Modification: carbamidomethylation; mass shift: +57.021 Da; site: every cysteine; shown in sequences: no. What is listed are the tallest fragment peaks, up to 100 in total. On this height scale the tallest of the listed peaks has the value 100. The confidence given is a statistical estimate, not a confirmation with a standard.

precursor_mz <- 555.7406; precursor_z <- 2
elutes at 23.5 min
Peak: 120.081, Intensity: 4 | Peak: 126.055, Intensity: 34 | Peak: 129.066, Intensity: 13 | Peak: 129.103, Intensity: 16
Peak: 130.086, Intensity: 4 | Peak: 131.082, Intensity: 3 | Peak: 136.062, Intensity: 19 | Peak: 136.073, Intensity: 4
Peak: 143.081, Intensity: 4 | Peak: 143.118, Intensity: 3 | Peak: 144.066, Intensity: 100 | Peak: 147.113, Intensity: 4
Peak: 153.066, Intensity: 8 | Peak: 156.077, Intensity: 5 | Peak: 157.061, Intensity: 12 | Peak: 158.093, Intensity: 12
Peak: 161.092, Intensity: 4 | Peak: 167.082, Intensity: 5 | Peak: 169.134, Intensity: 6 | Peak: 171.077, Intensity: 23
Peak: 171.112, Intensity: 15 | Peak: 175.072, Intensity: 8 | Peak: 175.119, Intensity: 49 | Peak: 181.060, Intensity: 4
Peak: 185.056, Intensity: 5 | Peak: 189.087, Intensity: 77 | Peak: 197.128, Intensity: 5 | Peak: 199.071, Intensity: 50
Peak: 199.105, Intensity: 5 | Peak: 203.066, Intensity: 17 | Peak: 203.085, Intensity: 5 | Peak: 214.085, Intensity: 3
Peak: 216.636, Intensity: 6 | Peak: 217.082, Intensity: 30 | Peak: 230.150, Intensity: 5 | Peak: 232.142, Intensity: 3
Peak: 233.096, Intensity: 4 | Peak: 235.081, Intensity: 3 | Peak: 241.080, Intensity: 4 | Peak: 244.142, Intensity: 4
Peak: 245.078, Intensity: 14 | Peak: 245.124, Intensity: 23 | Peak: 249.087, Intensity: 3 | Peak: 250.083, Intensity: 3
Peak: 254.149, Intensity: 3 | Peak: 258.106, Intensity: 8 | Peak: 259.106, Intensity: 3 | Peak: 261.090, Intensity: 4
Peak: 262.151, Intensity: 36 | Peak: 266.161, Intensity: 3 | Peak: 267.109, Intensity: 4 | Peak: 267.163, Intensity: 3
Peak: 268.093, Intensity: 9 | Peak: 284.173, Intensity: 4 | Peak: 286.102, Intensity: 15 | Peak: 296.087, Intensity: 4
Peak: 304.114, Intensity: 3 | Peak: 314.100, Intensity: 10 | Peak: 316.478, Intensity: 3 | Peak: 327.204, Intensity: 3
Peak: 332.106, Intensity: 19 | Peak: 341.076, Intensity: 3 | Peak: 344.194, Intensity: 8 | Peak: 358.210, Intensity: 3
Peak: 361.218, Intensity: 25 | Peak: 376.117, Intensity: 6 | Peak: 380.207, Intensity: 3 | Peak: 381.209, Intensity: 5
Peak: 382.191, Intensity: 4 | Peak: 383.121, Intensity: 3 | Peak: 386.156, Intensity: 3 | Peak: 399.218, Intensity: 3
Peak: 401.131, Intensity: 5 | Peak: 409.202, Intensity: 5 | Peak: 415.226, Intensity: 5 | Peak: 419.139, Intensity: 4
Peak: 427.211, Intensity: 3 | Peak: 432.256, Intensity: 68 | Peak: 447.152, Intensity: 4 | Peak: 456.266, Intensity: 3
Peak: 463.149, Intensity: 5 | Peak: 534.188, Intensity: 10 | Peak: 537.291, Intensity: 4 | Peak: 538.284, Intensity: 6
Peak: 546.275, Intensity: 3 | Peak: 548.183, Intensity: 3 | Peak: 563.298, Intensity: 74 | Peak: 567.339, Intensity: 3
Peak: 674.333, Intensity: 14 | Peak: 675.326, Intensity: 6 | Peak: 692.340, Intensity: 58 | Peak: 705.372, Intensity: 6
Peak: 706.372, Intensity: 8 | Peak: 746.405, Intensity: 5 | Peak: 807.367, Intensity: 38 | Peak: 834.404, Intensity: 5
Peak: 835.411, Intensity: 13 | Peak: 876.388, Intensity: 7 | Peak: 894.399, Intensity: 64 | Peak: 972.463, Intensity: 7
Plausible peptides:
1. DTSDEMAVSR (almost certain)
Modifications: none
Calculated monoisotopic mass: 1109.4659 Da
Mass error: +0.7 ppm
Matched intensity: 63%
Taxon: Proteus mirabilis
Peak labels: {"143.118": "internal AV-CO", "158.093": "y1-NH3", "171.112": "internal AV", "175.072": "internal SD-CO", "175.119": "y1", "185.056": "internal SD-H2O", "189.087": "a2", "199.071": "b2-H2O", "203.066": "internal SD", "203.085": "internal MA", "217.082": "b2", "233.096": "internal EM-CO", "244.142": "y2-H2O", "245.078": "internal DE", "245.124": "y2-NH3", "261.090": "internal EM", "262.151": "y2", "286.102": "b3-H2O", "304.114": "b3", "314.100": "internal SDE-H2O", "332.106": "internal SDE", "344.194": "y3-NH3", "361.218": "y3", "376.117": "internal DEM", "401.131": "b4-H2O", "415.226": "y4-NH3", "419.139": "b4", "432.256": "y4", "447.152": "internal DEMA", "463.149": "internal SDEM", "546.275": "y5-NH3", "548.183": "b5", "563.298": "y5", "674.333": "y6-H2O", "692.340": "y6", "807.367": "y7", "876.388": "y8-H2O", "894.399": "y8"}

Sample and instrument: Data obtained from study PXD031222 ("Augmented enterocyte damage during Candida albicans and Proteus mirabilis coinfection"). The study covers Candida albicans and Proteus mirabilis HI4320. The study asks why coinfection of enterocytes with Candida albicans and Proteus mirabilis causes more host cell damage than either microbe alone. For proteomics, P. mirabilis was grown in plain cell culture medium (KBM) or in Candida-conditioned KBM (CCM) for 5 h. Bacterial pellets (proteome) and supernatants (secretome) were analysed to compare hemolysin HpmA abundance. Sample details: strain: HI4320; medium: KBM cell culture medium; treatment: none (unconditioned medium); time: 5 h. The proteins had been digested by trypsin. Mass spectrometer: Q Exactive HF.